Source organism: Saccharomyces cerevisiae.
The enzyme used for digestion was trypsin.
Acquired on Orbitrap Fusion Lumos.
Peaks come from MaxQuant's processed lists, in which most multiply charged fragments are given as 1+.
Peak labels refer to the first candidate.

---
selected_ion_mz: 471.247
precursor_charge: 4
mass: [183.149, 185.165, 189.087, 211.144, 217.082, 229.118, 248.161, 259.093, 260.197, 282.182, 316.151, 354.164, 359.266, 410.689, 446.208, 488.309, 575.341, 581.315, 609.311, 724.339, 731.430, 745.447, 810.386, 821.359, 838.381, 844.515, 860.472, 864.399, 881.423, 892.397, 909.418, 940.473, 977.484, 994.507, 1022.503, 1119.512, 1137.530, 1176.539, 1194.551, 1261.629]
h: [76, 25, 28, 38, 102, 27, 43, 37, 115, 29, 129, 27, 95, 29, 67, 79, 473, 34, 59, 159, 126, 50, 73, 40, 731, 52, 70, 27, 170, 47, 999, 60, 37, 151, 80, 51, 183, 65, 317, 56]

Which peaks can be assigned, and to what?
y2 260.197 | y3 359.266 | y4 488.309 | y5 575.341 | y7 745.447 | y8 860.472 | b5 609.311 | b6 724.339 | b7 838.381 | b8 909.418 | b9 1022.503 | b10 1137.530 | b11 1194.551 | b7-NH3 821.359 | b7-H2O 2+ 410.689 | b8-NH3 892.397 | b8-H2O 2+ 446.208 | b10-H2O 1119.512 | b11-H2O 1176.539 | a5 581.315 | a7 810.386 | a8 881.423 | a9 994.507 | internal-SE-CO 189.087 | internal-SE 217.082 | internal-ID 229.118 | internal-SEV 316.151

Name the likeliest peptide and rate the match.
IRSDHDNAIDGLSEVIK, probability 0.99

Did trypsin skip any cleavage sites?
n = 1; after R2.